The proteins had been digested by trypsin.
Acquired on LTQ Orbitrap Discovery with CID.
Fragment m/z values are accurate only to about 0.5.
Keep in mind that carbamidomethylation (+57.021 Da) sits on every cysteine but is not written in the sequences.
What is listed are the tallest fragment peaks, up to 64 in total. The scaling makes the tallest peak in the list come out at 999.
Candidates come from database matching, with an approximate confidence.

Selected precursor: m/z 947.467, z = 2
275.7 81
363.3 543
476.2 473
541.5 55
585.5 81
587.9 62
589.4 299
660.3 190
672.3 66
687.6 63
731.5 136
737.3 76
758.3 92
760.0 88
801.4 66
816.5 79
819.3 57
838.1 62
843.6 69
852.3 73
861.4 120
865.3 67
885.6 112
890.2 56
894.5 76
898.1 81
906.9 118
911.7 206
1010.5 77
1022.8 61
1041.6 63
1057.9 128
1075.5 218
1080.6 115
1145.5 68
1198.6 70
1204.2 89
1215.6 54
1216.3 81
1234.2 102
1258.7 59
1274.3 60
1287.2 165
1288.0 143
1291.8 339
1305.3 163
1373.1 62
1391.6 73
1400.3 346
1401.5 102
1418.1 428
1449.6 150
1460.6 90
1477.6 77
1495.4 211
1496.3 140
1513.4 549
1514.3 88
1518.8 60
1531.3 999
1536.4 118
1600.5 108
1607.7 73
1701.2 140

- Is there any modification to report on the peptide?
  The answer is no.

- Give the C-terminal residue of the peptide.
  Arginine [R].

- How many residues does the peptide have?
  A total of 19 residues.

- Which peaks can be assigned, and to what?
  y3	363.3
y4	476.2
y5	589.4
y6	660.3
y7	731.5
y10	1075.5
y11	1204.2
y12	1291.8
y14	1449.6
y15	1536.4
y16	1607.7
y17^2	861.4
y18^2	911.7
b9	819.3
b13	1234.2
b14	1305.3
y8-NH3	843.6
y15-H2O	1518.8
y15-H2O^2	760.0
b8-H2O	672.3
b9-H2O	801.4
b12-H2O	1145.5
b13-H2O	1216.3
b16-H2O	1513.4
b16-H2O 13C	1514.3

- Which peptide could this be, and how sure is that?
  1. ATNASGTSEQSEAALISTR, very strong, 99%

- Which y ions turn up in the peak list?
  y3, y4, y5, y6, y7, y10, y11, y12, y14, y15, y16, y17 and y18.

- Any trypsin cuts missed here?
  No missed sites.

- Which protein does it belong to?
  Cardiomyopathy-associated protein 5 (Cmya5, Q70KF4), residues 3548 to 3566.